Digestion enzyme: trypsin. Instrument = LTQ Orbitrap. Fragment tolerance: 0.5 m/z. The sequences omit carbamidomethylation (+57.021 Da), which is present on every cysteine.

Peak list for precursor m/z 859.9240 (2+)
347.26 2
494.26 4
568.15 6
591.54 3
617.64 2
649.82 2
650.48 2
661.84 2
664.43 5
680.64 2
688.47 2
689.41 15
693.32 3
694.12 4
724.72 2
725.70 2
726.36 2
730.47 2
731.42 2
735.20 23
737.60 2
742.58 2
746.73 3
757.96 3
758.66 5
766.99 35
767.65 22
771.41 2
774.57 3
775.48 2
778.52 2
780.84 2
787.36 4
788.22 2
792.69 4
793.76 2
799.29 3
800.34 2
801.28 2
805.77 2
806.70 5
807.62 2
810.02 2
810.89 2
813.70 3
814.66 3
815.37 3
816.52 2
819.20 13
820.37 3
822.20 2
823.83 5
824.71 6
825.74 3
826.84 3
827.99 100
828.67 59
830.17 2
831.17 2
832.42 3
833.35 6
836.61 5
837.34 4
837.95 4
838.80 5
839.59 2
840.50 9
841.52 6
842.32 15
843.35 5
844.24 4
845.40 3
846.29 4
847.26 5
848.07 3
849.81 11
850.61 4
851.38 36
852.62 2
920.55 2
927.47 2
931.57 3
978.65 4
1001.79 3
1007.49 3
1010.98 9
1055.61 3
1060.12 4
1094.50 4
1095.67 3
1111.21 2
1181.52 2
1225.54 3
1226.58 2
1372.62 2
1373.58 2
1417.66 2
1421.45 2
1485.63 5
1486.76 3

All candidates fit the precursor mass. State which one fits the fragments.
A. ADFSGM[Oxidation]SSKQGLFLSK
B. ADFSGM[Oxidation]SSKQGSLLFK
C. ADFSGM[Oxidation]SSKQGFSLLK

A fits best.

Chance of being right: 99%
Fragment annotation:
| m/z | ion |
|---|---|
| 347.26 | y3 |
| 494.26 | y4 |
| 664.43 | y6 |
| 766.99 | y14²⁺ |
| 799.29 | b8 |
| 851.38 | precursor-H2O²⁺ |
| 920.55 | y8 |
| 927.47 | b9 |
| 1007.49 | y9 |
| 1225.54 | b12 |
| 1226.58 | b12+i |
| 1372.62 | b13 |
| 1373.58 | b13+i |
| 1485.63 | b14 |
| 1486.76 | b14+i |